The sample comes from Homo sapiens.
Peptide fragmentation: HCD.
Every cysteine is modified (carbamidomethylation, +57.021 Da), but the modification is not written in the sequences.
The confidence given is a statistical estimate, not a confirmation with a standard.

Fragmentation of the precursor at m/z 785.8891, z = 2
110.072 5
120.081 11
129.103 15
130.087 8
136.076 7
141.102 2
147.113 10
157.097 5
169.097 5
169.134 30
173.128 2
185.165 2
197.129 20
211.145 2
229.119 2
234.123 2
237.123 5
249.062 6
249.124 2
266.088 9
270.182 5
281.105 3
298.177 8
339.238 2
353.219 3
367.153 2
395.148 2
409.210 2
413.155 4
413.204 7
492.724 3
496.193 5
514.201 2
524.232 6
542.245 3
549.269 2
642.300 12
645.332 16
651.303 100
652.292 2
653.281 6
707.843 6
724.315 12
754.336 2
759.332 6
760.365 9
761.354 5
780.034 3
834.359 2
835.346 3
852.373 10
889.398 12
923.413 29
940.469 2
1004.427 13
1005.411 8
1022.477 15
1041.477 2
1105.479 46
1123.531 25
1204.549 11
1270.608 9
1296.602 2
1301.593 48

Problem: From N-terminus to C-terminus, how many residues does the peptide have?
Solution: It contains 15 residues.

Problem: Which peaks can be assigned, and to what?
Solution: 129.10 -> a2, 157.10 -> b2, 169.13 -> PV-CO internal, 197.13 -> PV internal, 211.15 -> IP internal, 270.18 -> b3, 298.18 -> PVT internal, 413.20 -> PVTD internal, 542.25 -> PVTDE internal, 642.30 -> y12-H2O 2+, 645.33 -> y6, 651.30 -> y12 2+, 707.84 -> y13 2+, 760.37 -> y7, 889.40 -> y8, 1004.43 -> y9, 1105.48 -> y10, 1204.55 -> y11, 1301.59 -> y12

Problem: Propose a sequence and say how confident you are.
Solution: VGIPVTDEN[Deamidated]GNRLGE 0.99

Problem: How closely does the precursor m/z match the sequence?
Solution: The computed m/z is 785.8890; the error is therefore +0.1 ppm.

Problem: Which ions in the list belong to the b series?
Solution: b2 and b3.

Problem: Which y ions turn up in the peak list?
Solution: y6, y7, y8, y9, y10, y11, y12 and y13.

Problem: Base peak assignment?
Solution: mz=651.303; ion=y12 2+; description=the last 12 residues (PVTDENGNRLGE), charge 2+